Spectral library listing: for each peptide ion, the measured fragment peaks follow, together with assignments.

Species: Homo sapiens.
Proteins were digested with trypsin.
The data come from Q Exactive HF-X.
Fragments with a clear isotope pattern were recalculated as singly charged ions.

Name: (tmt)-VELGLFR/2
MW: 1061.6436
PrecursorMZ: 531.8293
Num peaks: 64
101.060 31
102.055 34 immonium E
110.071 147
112.087 87 immonium R-NH3
115.087 56
116.071 77
120.081 714 immonium F
133.086 83
136.076 61
143.118 26
145.086 55
158.093 206 y1-NH3
159.092 38
173.150 41
175.119 684 y1
186.153 37
188.160 55
190.098 118
214.426 38
229.167 25
230.171 708 whole tag
233.166 29
248.181 57
271.177 28
284.197 26 LGL internal
288.204 28
300.156 57 ELG internal
301.244 132 a1
305.161 198 y2-NH3
322.188 45 y2
329.239 141 b1
343.255 45
345.197 60
376.277 105
385.243 27
430.287 50 a2
444.266 30
458.282 267 b2
473.333 46
492.294 43 y4
515.304 141
521.314 47
543.372 26 a3
571.366 119 b3
586.340 27
605.379 180 y5
628.388 550 b4
634.378 27
659.401 27
662.372 148
713.478 120 a5
718.463 71
734.422 115 y6
741.473 188 b5
775.458 38
833.490 64
887.502 26
888.494 38
890.508 52
904.527 71
905.526 355
907.537 168
908.536 268
1062.652 999 precursor
Estimated probability: 0.95

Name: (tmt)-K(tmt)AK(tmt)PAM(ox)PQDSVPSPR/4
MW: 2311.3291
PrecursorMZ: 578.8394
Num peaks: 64
110.072 147
112.087 111 immonium R-NH3
115.087 106
136.076 464
157.109 58 y1-H2O
157.134 134
158.093 276 y1-NH3
173.150 62
175.119 663 y1
185.129 277
214.264 254
215.114 228
221.093 107
230.171 604 whole tag
232.141 102
238.119 51
248.181 53
255.146 184 y2-NH3
272.172 96 y2
301.244 62
335.172 63
348.192 95
376.276 77
378.178 999
395.205 121
405.214 48
456.258 455 y4
463.309 89
515.314 87
547.327 259
555.324 51 y5
561.315 69
562.299 199
591.367 53
642.358 227 y6
698.080 46
757.386 189 y7
982.494 102 y9
983.549 150
987.730 123 a3
1015.724 206 b3
1138.671 55
1147.668 46
1155.819 228 a5
1183.816 605 b5
1238.858 283
1266.852 429 b6-CH4SO
1323.778 49
1330.851 247 b6
1381.938 115
1463.968 137
1491.964 123 b8-CH4SO
1606.991 515 b9-CH4SO
1677.006 91
1694.020 52 b10-CH4SO
1695.030 77 b10-CH4SO M+1
2057.213 77
2094.228 200
2155.188 85
2158.239 272
2213.337 191
2232.325 155
2249.350 231
2312.352 306 precursor
Estimated probability: 0.99

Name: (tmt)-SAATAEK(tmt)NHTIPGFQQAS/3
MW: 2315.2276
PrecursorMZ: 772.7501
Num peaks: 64
101.071 132 immonium Q
106.050 65 y1
110.071 71 immonium H
120.081 96 immonium F
155.082 184 PG internal
172.108 37
175.119 72
177.087 38 y2
230.171 226 whole tag
239.114 47 HT internal
240.099 67
257.125 46 QQ internal
274.156 96
276.135 71 FQ internal
287.136 101 y3-H2O
302.151 154 PGF internal
311.136 36
317.203 50 b1
319.177 119
385.188 44
388.240 53 b2
402.215 52
415.194 40 y4-H2O
430.210 250 PGFQ internal
447.236 90
459.277 51 b3
513.632 33
558.269 103 PGFQQ internal
560.324 57 b4
631.363 34 b5
717.322 38 y7-NH3
734.349 97 y7
760.405 38 b6
769.453 45
1014.576 41
1016.582 49
1117.664 131 b7
1134.688 36
1171.703 929
1203.712 58 a8
1231.708 359 b8
1269.672 38
1340.772 404 a9
1368.766 710 b9
1387.828 61
1397.790 35
1407.777 64
1423.807 143
1425.787 703
1434.780 47
1441.820 390 a10
1451.804 886 b10-H2O
1469.815 999 b10
1510.880 104
1519.865 33
1536.893 128
1538.876 117
1554.905 244 a11
1564.887 401 b11-H2O
1582.900 567 b11
1736.974 143 b13
1856.047 132 a14
1884.048 80 b14
2933.687 39
Estimated probability: 0.99